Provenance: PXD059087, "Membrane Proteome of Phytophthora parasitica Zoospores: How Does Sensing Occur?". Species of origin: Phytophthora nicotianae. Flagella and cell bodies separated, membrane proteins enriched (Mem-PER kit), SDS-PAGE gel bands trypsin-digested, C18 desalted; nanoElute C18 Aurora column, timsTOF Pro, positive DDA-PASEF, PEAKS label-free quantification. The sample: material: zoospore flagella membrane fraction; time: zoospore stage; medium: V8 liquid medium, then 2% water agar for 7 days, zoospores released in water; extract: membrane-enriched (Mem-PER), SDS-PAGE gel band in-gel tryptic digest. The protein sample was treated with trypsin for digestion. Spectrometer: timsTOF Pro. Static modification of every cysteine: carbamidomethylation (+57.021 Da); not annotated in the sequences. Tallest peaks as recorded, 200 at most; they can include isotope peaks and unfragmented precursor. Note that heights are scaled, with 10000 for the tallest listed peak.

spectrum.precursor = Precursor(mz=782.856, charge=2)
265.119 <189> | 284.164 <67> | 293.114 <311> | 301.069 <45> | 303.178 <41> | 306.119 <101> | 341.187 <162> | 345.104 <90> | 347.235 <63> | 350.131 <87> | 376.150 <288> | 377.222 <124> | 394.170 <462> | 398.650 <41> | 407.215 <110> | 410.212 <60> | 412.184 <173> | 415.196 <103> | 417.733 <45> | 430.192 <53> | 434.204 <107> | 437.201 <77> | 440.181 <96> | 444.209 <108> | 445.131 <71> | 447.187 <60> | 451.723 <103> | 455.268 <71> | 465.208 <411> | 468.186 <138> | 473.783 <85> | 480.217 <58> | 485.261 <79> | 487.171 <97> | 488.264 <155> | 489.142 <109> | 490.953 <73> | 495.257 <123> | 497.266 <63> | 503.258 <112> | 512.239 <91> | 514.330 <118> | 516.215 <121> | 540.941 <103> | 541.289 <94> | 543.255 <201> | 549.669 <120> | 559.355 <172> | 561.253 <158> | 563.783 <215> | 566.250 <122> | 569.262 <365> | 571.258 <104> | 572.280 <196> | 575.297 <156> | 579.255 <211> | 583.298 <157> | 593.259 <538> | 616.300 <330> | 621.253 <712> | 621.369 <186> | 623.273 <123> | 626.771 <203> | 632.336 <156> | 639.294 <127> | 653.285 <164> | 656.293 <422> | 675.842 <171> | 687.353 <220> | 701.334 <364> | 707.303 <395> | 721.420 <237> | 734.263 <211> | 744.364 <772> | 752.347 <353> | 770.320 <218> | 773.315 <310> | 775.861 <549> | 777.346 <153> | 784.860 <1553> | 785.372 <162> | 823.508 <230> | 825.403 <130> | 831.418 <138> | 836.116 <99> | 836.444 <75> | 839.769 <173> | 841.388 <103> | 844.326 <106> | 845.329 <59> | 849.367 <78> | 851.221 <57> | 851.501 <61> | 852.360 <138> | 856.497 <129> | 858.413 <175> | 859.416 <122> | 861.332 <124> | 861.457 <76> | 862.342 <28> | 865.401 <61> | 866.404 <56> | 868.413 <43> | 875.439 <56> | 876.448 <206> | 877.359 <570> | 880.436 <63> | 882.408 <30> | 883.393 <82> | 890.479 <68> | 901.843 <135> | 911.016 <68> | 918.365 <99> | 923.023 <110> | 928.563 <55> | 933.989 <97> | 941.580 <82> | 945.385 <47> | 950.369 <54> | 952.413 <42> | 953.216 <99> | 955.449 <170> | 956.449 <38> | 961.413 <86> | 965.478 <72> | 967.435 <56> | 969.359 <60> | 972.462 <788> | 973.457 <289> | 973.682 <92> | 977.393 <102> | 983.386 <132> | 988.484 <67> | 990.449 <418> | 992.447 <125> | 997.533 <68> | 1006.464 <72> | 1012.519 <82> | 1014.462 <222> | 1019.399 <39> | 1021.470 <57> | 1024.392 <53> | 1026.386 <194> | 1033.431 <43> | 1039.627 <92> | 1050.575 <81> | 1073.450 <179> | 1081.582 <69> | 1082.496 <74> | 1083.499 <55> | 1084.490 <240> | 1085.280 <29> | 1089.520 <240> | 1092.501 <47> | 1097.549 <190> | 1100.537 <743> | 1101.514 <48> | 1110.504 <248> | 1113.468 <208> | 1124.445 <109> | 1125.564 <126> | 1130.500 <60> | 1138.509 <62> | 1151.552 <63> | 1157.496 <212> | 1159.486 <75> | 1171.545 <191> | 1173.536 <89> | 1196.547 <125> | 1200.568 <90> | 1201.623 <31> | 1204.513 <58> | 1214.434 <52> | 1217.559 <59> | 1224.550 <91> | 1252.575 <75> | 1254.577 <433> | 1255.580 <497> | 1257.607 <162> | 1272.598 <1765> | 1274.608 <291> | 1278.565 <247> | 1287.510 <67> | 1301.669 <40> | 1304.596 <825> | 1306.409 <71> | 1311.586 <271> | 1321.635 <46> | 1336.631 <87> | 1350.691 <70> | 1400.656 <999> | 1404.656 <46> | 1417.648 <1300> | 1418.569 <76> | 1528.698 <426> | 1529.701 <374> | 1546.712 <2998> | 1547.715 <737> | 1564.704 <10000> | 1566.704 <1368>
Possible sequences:
  YETAQNNGAAHFLE (prob. 0.99)
Explained intensity: 42%
Bonds covered: 11 of 13
Peptide ends: one end was not made by the enzyme
Order not shown by the fragments: A10-H11, F12-L13
Fragment annotation: {"265.119": "a2", "293.114": "b2", "376.150": "b3-H2O", "415.196": "int TAQN", "430.192": "int ETAQ", "437.201": "a4", "447.187": "b4-H2O", "465.208": "b4", "579.255": "b11²⁺", "593.259": "b5", "616.300": "y5", "687.353": "y6", "701.334": "y13²⁺", "707.303": "b6", "744.364": "y7", "841.388": "y8-NH3", "858.413": "y8", "859.416": "y8 13C", "861.332": "b8-NH3", "862.342": "b8-NH3 13C", "972.462": "y9", "973.457": "y9 13C", "1082.496": "y10-H2O", "1083.499": "y10-H2O 13C", "1100.537": "y10", "1157.496": "b11", "1171.545": "y11", "1254.577": "y12-H2O", "1255.580": "y12-NH3", "1272.598": "y12", "1417.648": "b13", "1564.704": "parent"}